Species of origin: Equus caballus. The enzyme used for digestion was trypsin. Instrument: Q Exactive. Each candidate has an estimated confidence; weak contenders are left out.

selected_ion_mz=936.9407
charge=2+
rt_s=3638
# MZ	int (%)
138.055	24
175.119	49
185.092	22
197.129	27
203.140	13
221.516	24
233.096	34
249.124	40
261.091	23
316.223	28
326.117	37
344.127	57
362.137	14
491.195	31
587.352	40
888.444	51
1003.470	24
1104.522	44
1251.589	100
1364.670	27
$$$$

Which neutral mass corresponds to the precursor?
With 1.00728 as the proton mass, (m/z − 1.00728) × 2 = 1871.867 Da.

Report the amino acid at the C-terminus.
It is arginine (R).

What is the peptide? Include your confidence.
EMTFIFTDGEDEVLAR [secure]

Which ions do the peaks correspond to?
1251.589 -> y11 | 344.127 -> b3-H2O | 888.444 -> y8 | 175.119 -> y1 | 1104.522 -> y10 | 587.352 -> y5 | 249.124 -> int TF | 233.096 -> a2 | 491.195 -> b4-H2O | 1364.670 -> y12 | 1003.470 -> y9 | 261.091 -> b2 | 362.137 -> b3

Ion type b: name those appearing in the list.
b2 and b3.

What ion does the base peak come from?
The identity of the m/z 1251.589 peak is y11: the last 11 residues (FTDGEDEVLAR), charge 1+.